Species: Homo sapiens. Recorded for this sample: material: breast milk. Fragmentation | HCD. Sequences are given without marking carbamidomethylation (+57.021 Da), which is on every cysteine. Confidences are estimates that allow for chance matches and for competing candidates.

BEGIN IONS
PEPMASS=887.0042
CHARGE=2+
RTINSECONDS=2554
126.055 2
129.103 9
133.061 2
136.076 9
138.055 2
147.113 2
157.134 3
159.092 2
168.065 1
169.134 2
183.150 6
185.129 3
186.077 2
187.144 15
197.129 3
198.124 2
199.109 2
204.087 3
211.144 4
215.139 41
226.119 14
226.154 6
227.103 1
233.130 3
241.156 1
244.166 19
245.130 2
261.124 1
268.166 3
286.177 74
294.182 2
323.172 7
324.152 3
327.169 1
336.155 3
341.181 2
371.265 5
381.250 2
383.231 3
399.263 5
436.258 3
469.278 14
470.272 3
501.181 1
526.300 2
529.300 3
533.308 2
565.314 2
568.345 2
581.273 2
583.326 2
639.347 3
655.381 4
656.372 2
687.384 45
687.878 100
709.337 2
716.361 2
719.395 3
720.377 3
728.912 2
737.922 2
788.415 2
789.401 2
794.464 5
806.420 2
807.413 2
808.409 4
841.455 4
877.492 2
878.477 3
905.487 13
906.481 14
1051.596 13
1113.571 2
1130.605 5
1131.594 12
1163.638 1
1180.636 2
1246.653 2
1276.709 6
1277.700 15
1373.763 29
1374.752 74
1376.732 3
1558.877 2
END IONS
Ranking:
1. TLALPPQ(+0.98)PLWSVPQPK (very high)
PTMs: deamidation on Q7
Share of listed intensity explained: 68%
Backbone bonds with an ion: 12 of 15
Species: Homo sapiens
Precursor neutral mass: 1771.994 Da
Fragment ions: {"129.10": "y1-18", "147.11": "y1", "157.13": "LA-28 internal", "159.09": "Imm-W", "183.15": "LP-28 internal", "185.13": "LA internal", "187.14": "a2", "197.13": "b2-18", "198.12": "PQ-28 internal", "199.11": "PQ(+0.98)-28 internal", "211.14": "LP internal", "215.14": "b2", "226.12": "PQ internal", "226.15": "y2-18", "227.10": "PQ(+0.98) internal", "244.17": "y2", "268.17": "b3-18", "286.18": "b3", "323.17": "PQP internal", "371.27": "a4", "381.25": "b4-18", "399.26": "b4", "469.28": "y4", "526.30": "y9^2", "568.35": "y5", "583.33": "PLWSV internal", "639.35": "y11^2", "655.38": "y6", "687.88": "y12^2", "720.38": "PPQ(+0.98)PLW internal", "841.46": "y7", "878.48": "prec-17^2", "1051.60": "y9", "1180.64": "y10", "1277.70": "y11", "1374.75": "y12", "1558.88": "y14"}